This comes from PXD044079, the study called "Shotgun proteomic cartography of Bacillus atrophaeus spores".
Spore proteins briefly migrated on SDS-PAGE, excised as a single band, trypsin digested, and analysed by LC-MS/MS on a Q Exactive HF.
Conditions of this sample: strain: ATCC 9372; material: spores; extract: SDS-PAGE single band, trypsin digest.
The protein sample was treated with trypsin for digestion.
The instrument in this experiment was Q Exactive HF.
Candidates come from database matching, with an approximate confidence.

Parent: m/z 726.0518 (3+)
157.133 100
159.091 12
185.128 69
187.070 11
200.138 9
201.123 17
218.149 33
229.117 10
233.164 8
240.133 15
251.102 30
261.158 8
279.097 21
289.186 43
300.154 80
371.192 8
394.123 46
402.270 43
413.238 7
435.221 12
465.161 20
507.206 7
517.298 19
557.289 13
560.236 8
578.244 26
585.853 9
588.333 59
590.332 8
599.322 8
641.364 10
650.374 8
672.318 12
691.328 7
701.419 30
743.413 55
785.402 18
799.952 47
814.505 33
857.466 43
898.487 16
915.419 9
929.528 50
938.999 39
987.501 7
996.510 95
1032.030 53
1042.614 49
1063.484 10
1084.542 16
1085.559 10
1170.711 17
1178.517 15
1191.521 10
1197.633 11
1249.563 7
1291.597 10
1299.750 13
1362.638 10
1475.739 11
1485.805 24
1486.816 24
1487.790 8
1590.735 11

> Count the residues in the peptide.
The peptide has 20 residues.

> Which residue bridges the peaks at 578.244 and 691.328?
The gap amounts to 113.084; the matching residue is leucine or isoleucine (L/I) at residue mass 113.084.

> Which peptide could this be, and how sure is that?
LADYDIGEEKLDLIADIAAK
Estimated confidence: very high

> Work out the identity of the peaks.
mz,ion
157.133,a2
996.510,y18 2+
300.154,b3
185.128,b2
588.333,y6
743.413,y14 2+
1032.030,y19 2+
929.528,y9
1042.614,y10
799.952,y15 2+
394.123,internal DYD
289.186,y3
857.466,y16 2+
402.270,y4
938.999,y17 2+
814.505,y8
218.149,y2
701.419,y7
251.102,internal DY-CO
578.244,b5
1486.816,y14 13C
1485.805,y14
279.097,internal DY
465.161,internal ADYD
517.298,y5
201.123,y2-NH3
1170.711,y11
1299.750,y12
187.070,internal AD
229.117,internal DI
1362.638,b12
585.853,y11 2+
200.138,y2-H2O
560.236,b5-H2O
371.192,internal ADIA
650.374,y12 2+
413.238,internal DLIA
987.501,y18-H2O 2+
691.328,b6
507.206,internal DYDI

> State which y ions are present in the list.
y2, y3, y4, y5, y6, y7, y8, y9, y10, y11, y12, y14, y15, y16, y17, y18 and y19.